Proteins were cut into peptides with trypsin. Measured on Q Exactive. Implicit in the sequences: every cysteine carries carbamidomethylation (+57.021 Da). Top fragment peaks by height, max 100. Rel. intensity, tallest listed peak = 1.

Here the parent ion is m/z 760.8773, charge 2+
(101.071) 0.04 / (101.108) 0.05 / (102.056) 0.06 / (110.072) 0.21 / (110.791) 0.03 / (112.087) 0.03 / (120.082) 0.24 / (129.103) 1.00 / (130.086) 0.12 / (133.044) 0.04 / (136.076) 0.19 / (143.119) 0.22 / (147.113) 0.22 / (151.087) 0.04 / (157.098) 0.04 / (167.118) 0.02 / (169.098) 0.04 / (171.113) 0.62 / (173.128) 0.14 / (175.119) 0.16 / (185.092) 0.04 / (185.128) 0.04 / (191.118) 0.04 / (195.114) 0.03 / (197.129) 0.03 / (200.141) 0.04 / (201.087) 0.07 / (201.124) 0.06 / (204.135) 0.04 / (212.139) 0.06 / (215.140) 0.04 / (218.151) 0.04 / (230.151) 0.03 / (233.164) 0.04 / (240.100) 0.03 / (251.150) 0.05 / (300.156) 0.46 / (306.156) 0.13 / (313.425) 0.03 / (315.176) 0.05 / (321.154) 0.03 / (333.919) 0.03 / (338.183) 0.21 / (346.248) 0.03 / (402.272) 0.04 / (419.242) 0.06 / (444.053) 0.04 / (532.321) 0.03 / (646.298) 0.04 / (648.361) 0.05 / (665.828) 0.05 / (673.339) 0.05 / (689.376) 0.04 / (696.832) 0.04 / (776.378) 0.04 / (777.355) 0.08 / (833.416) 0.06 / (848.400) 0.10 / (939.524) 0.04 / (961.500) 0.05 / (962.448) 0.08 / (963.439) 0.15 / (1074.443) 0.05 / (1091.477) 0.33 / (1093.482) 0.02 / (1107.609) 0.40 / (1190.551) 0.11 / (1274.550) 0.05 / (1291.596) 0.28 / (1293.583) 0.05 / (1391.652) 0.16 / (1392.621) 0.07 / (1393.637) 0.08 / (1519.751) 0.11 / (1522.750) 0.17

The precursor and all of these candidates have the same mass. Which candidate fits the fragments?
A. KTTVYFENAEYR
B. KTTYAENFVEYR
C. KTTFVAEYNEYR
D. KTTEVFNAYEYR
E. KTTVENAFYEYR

KTTVENAFYEYR, labeled E. The b and y ion matches total 9 for A, 8 for B, 9 for C, 9 for D and 13 for E.

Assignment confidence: 99%
Fragment matches: 1091.477 = y8 | 1291.596 = y10 | 120.082 = immonium F | 338.183 = y2 | 136.076 = immonium Y | 175.119 = y1 | 1190.551 = y9 | 848.400 = y6 | 777.355 = y5 | 962.448 = y7 | 1392.621 = y11 | 212.139 = b2-H2O | 102.056 = immonium E | 101.108 = a1 | 673.339 = b6 | 1074.443 = y8-NH3 | 1274.550 = y10-NH3 | 646.298 = y10^2 | 696.832 = y11^2 | 112.087 = immonium R-NH3 | 230.151 = b2 | 321.154 = y2-NH3